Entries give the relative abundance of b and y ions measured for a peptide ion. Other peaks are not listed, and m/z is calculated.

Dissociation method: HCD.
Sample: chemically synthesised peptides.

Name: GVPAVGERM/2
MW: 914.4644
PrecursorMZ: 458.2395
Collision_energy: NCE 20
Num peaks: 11
157.097 2 b2+
254.150 1 b3+
325.187 1 b4+
380.195 100 y7++
424.255 1 b5+
435.202 1 y3+
492.223 4 y4+
591.292 4 y5+
662.329 2 y6+
759.382 7 y7+
766.421 1 b8+

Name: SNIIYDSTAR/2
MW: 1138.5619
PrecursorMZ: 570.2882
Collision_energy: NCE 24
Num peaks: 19
175.119 1 y1+
202.082 73 b2+
246.156 1 y2+
315.166 63 b3+
347.204 1 y3+
356.667 1 y6++
413.209 1 y7++
428.250 15 b4+
434.236 9 y4+
469.751 4 y8++
526.772 1 y9++
549.263 20 y5+
591.314 2 b5+
706.341 1 b6+
712.326 100 y6+
793.373 1 b7+
825.410 74 y7+
938.494 17 y8+
965.457 1 b9+

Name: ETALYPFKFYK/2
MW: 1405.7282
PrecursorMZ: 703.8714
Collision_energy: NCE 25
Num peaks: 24
147.113 11 y1+
231.098 8 b2+
302.135 41 b3+
310.176 8 y2+
415.219 25 b4+
457.245 7 y3+
496.766 8 y7++
549.287 1 b9++
553.308 5 y8++
578.282 11 b5+
585.340 3 y4+
588.826 28 y9++
639.350 13 y10++
675.335 1 b6+
732.408 4 y5+
822.403 1 b7+
829.461 100 y6+
950.498 1 b8+
992.524 47 y7+
1097.567 6 b9+
1105.608 13 y8+
1176.645 12 y9+
1260.630 5 b10+
1277.693 1 y10+

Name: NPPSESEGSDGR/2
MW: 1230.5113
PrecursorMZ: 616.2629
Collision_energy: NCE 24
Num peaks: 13
212.103 21 b2+
232.140 11 y2+
309.156 3 b3+
434.199 2 y4+
491.221 8 y5+
510.715 65 y10++
525.230 2 b5+
559.241 100 y11++
620.263 3 y6+
707.295 16 y7+
836.338 2 y8+
923.370 14 y9+
1020.423 65 y10+

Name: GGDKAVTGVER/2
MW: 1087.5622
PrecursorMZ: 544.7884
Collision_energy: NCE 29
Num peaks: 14
175.119 28 y1+
230.077 3 b3+
358.172 15 b4+
429.209 39 b5+
430.253 32 y8++
460.251 20 y4+
487.767 4 y9++
516.278 4 y10++
528.278 25 b6+
561.299 75 y5+
629.325 5 b7+
660.367 77 y6+
731.405 100 y7+
914.458 4 b10+

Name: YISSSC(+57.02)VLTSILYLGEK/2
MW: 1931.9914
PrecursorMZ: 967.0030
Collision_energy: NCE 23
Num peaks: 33
147.113 7 y1+
276.155 6 y2+
277.155 46 b2+
333.177 63 y3+
364.187 24 b3+
446.261 36 y4+
451.219 6 b4+
538.251 8 b5+
609.324 54 y5+
722.408 43 y6+
741.897 4 y13++
785.413 4 y14++
797.350 34 b7+
828.929 75 y15++
835.492 21 y7+
885.471 4 y16++
910.434 28 b8+
922.524 64 y8+
1011.482 18 b9+
1023.572 97 y9+
1098.514 8 b10+
1136.656 100 y10+
1211.598 8 b11+
1235.725 36 y11+
1324.682 21 b12+
1395.755 45 y12+
1482.787 29 y13+
1487.745 10 b13+
1569.819 21 y14+
1600.829 14 b14+
1656.851 65 y15+
1657.851 20 b15+
1786.893 2 b16+

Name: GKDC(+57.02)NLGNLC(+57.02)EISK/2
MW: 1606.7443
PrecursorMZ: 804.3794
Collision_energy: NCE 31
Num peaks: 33
147.113 21 y1+
186.124 38 b2+
234.145 81 y2+
301.151 25 b3+
347.229 32 y3+
430.190 1 b8++
461.181 15 b4+
476.271 19 y4+
486.732 3 b9++
566.747 2 b10++
575.224 15 b5+
631.269 6 b11++
636.302 37 y5+
654.308 2 y11++
687.811 2 b12++
688.308 26 b6+
711.821 1 y12++
731.327 2 b13++
745.330 6 b7+
749.386 19 y6+
775.869 10 y13++
859.373 9 b8+
863.429 17 y7+
920.451 100 y8+
972.457 15 b9+
1033.535 30 y9+
1132.487 7 b10+
1147.578 19 y10+
1261.530 22 b11+
1307.608 18 y11+
1374.614 18 b12+
1422.635 32 y12+
1461.646 4 b13+

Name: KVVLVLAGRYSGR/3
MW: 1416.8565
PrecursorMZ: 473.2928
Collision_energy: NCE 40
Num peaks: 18
175.119 43 y1+
228.171 4 b2+
232.140 3 y2+
319.172 9 y3+
327.239 3 b3+
348.183 3 y6++
383.701 6 y7++
440.243 15 y8++
482.236 7 y4+
489.778 27 y9++
546.320 48 y10++
595.854 100 y11++
645.388 48 y12++
695.358 2 y6+
766.395 4 y7+
879.480 4 y8+
978.548 4 y9+
1091.632 3 y10+

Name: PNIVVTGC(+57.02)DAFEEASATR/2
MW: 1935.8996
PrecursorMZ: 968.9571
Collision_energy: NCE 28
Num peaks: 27
175.119 4 y1+
212.103 63 b2+
276.167 4 y2+
325.187 100 b3+
347.204 4 y3+
424.255 73 b4+
434.236 7 y4+
505.273 9 y5+
523.324 34 b5+
624.372 13 b6+
634.315 7 y6+
681.393 3 b7+
757.333 3 y14++
763.358 10 y7+
841.424 3 b8+
910.427 9 y8+
956.451 3 b9+
981.464 15 y9+
1027.488 1 b10+
1096.491 10 y10+
1174.556 1 b11+
1256.521 12 y11+
1313.543 44 y12+
1414.590 63 y13+
1513.659 39 y14+
1612.727 11 y15+
1725.811 2 y16+

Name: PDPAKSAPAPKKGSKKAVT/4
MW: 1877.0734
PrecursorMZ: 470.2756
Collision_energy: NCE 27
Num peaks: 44
120.066 6 y1+
213.087 30 b2+
219.134 1 y2+
255.140 1 b5++
298.656 1 b6++
310.140 1 b3+
334.174 11 b7++
345.711 1 y7++
348.557 1 y10+++
381.177 5 b4+
382.701 1 b8++
396.896 3 b12+++
404.587 24 y12+++
409.758 4 y8++
418.219 1 b9++
418.266 1 y4+
428.266 3 y13+++
457.277 2 y14+++
473.806 1 y9++
499.975 3 y15+++
509.272 4 b5+
522.332 18 y10++
523.654 3 y16+++
530.310 1 b16+++
553.990 1 b17+++
556.005 100 y17+++
557.851 5 y11++
587.012 9 b18+++
594.348 20 y18+++
594.840 1 b12++
596.304 1 b6+
606.377 38 y12++
623.351 2 b13++
633.393 1 y6+
641.896 6 y13++
667.341 3 b7+
685.412 9 y14++
690.414 6 y7+
749.459 5 y15++
784.978 3 y16++
818.509 2 y8+
835.431 1 b9+
946.604 1 y9+
1043.657 1 y10+

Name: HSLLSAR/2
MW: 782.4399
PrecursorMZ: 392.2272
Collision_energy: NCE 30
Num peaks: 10
175.119 25 y1+
225.098 29 b2+
246.156 3 y2+
333.188 8 y3+
338.182 3 b3+
446.272 18 y4+
451.266 2 b4+
559.356 45 y5+
609.336 1 b6+
646.388 100 y6+

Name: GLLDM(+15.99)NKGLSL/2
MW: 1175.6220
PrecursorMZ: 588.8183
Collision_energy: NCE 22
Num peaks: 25
132.102 12 y1+
171.113 15 b2+
219.134 100 y2+
284.197 19 b3+
332.218 2 y3+
389.239 2 y4+
389.710 1 y7++
399.224 7 b4+
423.213 3 b8++
447.223 4 y8++
479.755 9 b9++
503.766 91 y9++
517.334 3 y5+
523.271 51 b10++
546.259 4 b5+
560.308 5 y10++
631.377 9 y6+
660.302 2 b6+
778.413 14 y7+
788.397 8 b7+
845.419 10 b8+
893.440 53 y8+
958.503 87 b9+
1006.524 17 y9+
1045.535 13 b10+